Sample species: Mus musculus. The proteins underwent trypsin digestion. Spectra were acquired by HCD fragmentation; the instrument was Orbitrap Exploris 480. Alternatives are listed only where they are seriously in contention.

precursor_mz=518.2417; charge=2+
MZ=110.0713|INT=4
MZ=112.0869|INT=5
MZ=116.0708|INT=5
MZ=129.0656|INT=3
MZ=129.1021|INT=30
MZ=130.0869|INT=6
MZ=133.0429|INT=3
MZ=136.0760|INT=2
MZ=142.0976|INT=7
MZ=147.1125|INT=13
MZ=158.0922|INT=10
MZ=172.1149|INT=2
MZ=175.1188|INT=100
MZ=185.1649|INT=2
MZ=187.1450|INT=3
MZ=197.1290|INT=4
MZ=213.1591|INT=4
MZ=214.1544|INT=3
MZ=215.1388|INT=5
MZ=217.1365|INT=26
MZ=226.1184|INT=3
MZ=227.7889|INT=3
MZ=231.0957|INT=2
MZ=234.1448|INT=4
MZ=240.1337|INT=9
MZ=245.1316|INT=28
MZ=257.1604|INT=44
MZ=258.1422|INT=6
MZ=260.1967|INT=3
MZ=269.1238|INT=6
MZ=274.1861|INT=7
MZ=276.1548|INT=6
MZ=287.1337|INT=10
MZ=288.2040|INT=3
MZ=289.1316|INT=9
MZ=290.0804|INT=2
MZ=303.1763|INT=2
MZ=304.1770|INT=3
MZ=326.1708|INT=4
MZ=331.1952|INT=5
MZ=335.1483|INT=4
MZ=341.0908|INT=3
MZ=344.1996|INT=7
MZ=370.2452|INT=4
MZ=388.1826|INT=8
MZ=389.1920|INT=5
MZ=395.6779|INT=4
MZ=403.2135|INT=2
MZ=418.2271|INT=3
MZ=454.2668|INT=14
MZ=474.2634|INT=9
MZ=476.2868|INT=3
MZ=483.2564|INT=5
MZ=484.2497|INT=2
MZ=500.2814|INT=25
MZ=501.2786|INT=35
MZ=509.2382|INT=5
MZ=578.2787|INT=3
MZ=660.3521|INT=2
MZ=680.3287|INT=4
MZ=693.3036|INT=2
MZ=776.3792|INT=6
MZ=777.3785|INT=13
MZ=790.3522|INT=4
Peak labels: y(1)+ (147.1125), y(2)+ (234.1448), y(3)+ (331.1952), y(4)+ (418.2271), y(6)+ (660.3521), y(1)-H2O+ (129.1021), y(1)-NH3+ (130.0869), precursor-H2O++ (509.2382), imm. C(cam) (133.0429)
ID: QSC(cam)ELSPSK (probable)
Formula: C41H70N12O17S | Calculated monoisotopic mass: 1034.4703 Da | Bonds covered: 5 of 8 | Source protein: Ras GTPase-activating protein 1 (Rasa1, E9PYG6) | Residues: 817-825 | Order taken from the database: Q1-C3, E4-L5